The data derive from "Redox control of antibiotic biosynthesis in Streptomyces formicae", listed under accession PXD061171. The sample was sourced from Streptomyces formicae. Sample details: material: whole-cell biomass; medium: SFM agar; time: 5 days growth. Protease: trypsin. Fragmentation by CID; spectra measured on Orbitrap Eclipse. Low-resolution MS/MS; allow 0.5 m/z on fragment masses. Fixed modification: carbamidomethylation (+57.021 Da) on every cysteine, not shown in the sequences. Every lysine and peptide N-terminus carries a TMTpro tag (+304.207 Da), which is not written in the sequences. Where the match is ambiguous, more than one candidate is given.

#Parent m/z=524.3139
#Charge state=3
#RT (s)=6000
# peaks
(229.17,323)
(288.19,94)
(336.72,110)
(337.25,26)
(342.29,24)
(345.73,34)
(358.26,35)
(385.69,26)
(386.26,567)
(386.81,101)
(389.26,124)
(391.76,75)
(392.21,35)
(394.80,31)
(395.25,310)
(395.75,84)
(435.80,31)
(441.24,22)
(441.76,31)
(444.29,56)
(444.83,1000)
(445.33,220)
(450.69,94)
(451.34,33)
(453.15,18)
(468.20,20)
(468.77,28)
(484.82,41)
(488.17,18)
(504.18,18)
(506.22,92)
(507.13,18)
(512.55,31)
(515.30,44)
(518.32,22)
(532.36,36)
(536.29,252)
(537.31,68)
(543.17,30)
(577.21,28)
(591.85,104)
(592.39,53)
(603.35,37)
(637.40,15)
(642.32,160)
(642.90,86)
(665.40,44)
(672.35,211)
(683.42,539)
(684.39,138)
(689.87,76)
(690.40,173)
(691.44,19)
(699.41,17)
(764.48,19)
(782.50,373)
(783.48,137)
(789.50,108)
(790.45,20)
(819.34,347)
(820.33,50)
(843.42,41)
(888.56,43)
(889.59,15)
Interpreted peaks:
288.19,y2
342.29,y5^2
386.26,b6-18^2
389.26,y3
391.76,y6^2
395.25,b6^2
435.80,b7-18^2
441.24,y7^2
444.83,b7^2
484.82,y8^2
532.36,b3
536.29,y4
537.31,y4 isotope
591.85,b9^2
603.35,b4
642.32,b10^2
665.40,y5-18
672.35,b5-18
683.42,y5
684.39,y5 isotope
690.40,b5
691.44,b5 isotope
782.50,y6
783.48,y6 isotope
789.50,b6
790.45,b6 isotope
888.56,b7
889.59,b7 isotope
Best hit: AGVASVVFFTLR
Confidence: high
Close rivals: none
Molecular formula: C68[13C]7H120N16[15N]2O18 | Monoisotopic mass: 1569.9204 Da | Explained intensity: 67% | Bond coverage: 8 of 11 | Protein's organism: Streptomyces formicae | Neutral mass: 1569.920 Da | Residues whose order the peaks leave open: A1-V3, L11-R12